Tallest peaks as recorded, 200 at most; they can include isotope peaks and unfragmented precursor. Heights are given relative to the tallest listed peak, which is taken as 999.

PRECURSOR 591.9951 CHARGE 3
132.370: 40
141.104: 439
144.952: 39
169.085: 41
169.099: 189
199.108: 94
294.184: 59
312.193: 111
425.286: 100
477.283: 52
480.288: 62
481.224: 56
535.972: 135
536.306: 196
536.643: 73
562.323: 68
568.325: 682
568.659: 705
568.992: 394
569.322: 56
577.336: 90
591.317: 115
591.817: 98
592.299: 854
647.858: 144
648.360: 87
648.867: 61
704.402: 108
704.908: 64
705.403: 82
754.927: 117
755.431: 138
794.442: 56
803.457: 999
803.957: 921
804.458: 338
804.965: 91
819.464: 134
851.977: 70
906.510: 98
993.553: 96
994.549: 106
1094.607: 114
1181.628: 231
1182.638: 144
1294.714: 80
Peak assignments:
a2: 141.104
b2: 169.099
int. PT: 199.108
int. PTL-H2O: 294.184
int. PTL: 312.193
b5: 480.288
y16+++: 535.972
y16+++ isotope: 536.306
y16+++ 2nd isotope: 536.643
y17+++: 568.325
y17+++ isotope: 568.659
y17+++ 2nd isotope: 568.992
y17+++ 3rd isotope: 569.322
y5: 577.336
y13++: 647.858
y13++ isotope: 648.360
y13++ 2nd isotope: 648.867
y14++: 704.402
y14++ isotope: 704.908
y14++ 2nd isotope: 705.403
y15++: 754.927
y15++ isotope: 755.431
y16-H2O++: 794.442
y16++: 803.457
y16++ isotope: 803.957
y16++ 2nd isotope: 804.458
y16++ 3rd isotope: 804.965
y17++: 851.977
y9: 906.510
y10: 993.553
y10 isotope: 994.549
y12: 1181.628
y12 isotope: 1182.638
y13: 1294.714
Potential peptides: {"APPTLLSTSSGGKSTITR": "confident"}
Formula: C75H132N22O27 | Backbone bonds with an ion: 9 of 17 | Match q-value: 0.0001 | Source protein: Smoothelin (SMTN, P53814) | Position in protein: 494-511 | Protein's organism: Homo sapiens

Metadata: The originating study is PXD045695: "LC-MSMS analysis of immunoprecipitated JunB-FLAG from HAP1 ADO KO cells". The sample comes from Homo sapiens. Sample conditions: strain: HAP1; material: cells; genotype: ADO knockout, transfected with JUNB-FLAG plasmid; health: chronic myelogenous leukemia derived cell line; treatment: non-targeting control siRNA; dose: 25 nM siRNA; medium: IMDM; extract: JUNB-FLAG immunoprecipitation (Flag-Trap), Arg-C digest. Setup: Orbitrap Eclipse, HCD.